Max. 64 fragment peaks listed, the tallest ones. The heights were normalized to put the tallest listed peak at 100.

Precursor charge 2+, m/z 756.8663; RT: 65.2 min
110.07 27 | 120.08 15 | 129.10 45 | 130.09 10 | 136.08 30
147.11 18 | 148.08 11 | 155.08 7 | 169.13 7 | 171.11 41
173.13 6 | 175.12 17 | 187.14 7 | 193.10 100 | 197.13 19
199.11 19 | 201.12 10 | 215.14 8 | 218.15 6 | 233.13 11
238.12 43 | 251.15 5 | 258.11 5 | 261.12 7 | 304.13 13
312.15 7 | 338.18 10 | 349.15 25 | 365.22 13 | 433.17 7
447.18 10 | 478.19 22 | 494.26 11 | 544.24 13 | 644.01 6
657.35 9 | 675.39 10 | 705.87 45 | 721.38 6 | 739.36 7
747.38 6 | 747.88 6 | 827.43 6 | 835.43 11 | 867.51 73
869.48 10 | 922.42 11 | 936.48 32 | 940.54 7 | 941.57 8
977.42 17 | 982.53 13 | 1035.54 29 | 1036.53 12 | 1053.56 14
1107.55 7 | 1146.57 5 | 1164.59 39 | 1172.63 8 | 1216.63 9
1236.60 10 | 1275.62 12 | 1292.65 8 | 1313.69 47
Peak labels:
mz,ion
147.11,y1 +K
218.15,y2 +A
365.22,y3 +F
494.26,y4 +E
721.38,y6 +NL
835.43,y7 +N
936.48,y8 +T
1035.54,y9 +V
1164.59,y10 +E
1292.65,y11 +Q
349.15,b2 +[Carbamidomethyl]-YQ
478.19,b3 +E
129.10,y1-18
130.09,y1-17
201.12,y2-17
1146.57,y10-18
1275.62,y11-17
193.10,a1
120.08,F immonium
136.08,Y immonium
Sequence: [Carbamidomethyl]-YQEVTNNLEFAK
Assignment confidence: 0.85
Mods: carbamidomethylation on the N-terminus
Chemical formula: C67H101N17O23
Matched intensity: 41%
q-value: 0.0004
From protein: Caprin-1 (CAPRIN1, Q14444)
Residues: 99-110
Neutral mass: 1511.718 Da
Order taken from the database: N7-L8

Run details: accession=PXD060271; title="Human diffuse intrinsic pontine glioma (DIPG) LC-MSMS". Derived from Homo sapiens. Experimental condition: material: cells; extract: anti-Flag immunoprecipitation. The proteins had been digested by trypsin. The mass spectrometer used was Q Exactive HF, with HCD as the fragmentation method.